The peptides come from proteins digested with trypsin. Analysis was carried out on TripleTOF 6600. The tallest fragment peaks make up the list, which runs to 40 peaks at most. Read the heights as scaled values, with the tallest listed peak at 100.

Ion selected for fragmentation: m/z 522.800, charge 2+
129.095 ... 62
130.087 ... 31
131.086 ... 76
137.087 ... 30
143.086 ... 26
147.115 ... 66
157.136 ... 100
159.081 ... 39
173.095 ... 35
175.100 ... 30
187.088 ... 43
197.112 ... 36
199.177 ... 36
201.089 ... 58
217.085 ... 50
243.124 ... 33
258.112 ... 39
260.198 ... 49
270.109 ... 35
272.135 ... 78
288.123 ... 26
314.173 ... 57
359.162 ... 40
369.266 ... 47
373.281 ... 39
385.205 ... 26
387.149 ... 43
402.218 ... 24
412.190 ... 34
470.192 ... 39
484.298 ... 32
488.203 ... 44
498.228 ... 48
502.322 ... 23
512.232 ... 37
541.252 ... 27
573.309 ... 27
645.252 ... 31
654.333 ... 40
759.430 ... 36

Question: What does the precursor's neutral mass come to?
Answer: 1043.585 Da = 2 × (m/z − 1.00728).

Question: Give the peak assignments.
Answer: {"y1 +K": 147.12, "y2 +I": 260.20, "y3 +L": 373.28, "y4 +E": 502.32, "y7 +DAA": 759.43, "y1-NH3": 130.09, "a2": 157.14, "internal DAA": 258.11, "internal ATD-H2O": 270.11, "internal ATD": 288.12, "internal AEL": 314.17}

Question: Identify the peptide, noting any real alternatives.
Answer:
1. LATDAAELIK	99%

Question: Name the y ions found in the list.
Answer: y1, y2, y3, y4 and y7.